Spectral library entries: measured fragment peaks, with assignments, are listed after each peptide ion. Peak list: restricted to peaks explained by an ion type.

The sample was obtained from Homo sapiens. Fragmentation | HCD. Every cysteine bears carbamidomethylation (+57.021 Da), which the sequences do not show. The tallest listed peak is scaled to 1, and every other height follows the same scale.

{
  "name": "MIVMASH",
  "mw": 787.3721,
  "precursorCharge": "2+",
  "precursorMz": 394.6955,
  "mass_to_charge": [110.072,156.078,159.078,185.166,203.122,213.161,217.138,225.099,231.118,243.110,245.133,296.136,314.147,344.202,427.179,445.191,526.247,544.258,657.346],
  "intensity": [0.334,0.592,0.015,0.137,0.082,0.032,1.000,0.187,0.072,0.235,0.118,0.019,0.151,0.019,0.024,0.128,0.057,0.213,0.019],
  "ion": ["imm H","y1","int AS","int IV-CO","int VM-CO","int IV","a2","y2-H2O","int VM","y2","b2","y3-H2O","y3","b3","y4-H2O","y4","y5-H2O","y5","y6"]
}
Match probability: 0.99

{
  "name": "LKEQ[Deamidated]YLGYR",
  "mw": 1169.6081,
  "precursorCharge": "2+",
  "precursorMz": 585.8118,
  "mass_to_charge": [136.077,175.119,225.160,242.186,371.228,378.177,387.187,395.206,508.289,520.759,529.270,671.349,800.398,929.436],
  "intensity": [0.035,0.120,0.028,0.131,0.039,0.031,0.030,0.059,0.035,0.047,0.257,0.194,0.181,1.000],
  "ion": ["imm Y","y1","b2-NH3","b2","b3","y3-NH3","int KEQ[Deamidated]","y3","y4","y8-NH3²⁺","y8²⁺","y5","y6","y7"]
}
Match probability: 0.99

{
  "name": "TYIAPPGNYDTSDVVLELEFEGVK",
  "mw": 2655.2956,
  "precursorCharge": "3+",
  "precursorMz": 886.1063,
  "mass_to_charge": [120.081,129.102,130.086,136.076,147.113,185.165,187.072,213.160,215.139,225.124,237.123,243.134,246.182,265.118,277.119,286.139,303.202,334.140,342.202,366.178,378.202,390.203,432.246,449.240,519.246,529.242,579.314,644.268,690.349,708.356,814.414,821.442,932.481,950.484,1063.566,1104.538,1162.642],
  "intensity": [0.072,0.131,0.113,0.150,0.254,0.091,0.073,0.104,0.113,0.071,0.665,0.291,0.078,1.000,0.078,0.150,0.279,0.114,0.086,0.120,0.641,0.081,0.161,0.282,0.087,0.115,0.295,0.325,0.101,0.281,0.076,0.341,0.113,0.396,0.511,0.173,0.243],
  "ion": ["imm F","y1-H2O","y1-NH3","imm Y","y1","int VL-CO","int EG","int VL","int LE-CO","int LE-H2O","a2","int LE","y2","b2","int EF","int EGV","y3","int FEG","int VLE","int PPGN","b3","int LEF","y4","b4","int ELEF","int PPGNY","y5","int PPGNYD","y6-H2O","y6","b8","y7","y8-H2O","y8","y9","y20²⁺","y10"]
}
Match probability: 0.99